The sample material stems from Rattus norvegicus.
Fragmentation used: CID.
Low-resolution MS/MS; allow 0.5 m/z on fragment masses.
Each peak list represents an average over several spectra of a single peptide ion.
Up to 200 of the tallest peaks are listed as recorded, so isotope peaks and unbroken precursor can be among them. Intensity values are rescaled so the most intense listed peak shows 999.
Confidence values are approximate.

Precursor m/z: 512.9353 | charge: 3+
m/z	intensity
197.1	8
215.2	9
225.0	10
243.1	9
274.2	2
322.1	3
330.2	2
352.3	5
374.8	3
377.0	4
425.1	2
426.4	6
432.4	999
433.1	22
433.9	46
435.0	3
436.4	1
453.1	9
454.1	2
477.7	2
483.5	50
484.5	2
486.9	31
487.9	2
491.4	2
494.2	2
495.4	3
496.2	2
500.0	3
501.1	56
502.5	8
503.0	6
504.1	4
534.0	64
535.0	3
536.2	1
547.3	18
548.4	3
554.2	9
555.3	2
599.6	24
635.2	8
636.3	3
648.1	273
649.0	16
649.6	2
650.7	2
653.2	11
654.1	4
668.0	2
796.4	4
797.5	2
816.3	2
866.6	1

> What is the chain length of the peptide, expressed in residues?
Residues: 13.

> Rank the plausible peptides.
EIPMTVYRPAMTK
Confidence: confident

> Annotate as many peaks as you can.
ion	m/z
y11³⁺	432.4
y4-NH3	433.1
y7²⁺	433.9
y8²⁺	483.5
b8-H2O²⁺	486.9
y9²⁺	534.0
y10²⁺	599.6
y11²⁺	648.1

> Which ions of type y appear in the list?
y7, y8, y9, y10 and y11.

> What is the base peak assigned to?
The peak at m/z 432.4 is assigned to y11³⁺, which represents the last 11 residues (PMTVYRPAMTK), charge 3+.

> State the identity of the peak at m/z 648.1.
m/z 648.1 corresponds to y11²⁺, i.e. the last 11 residues (PMTVYRPAMTK), charge 2+.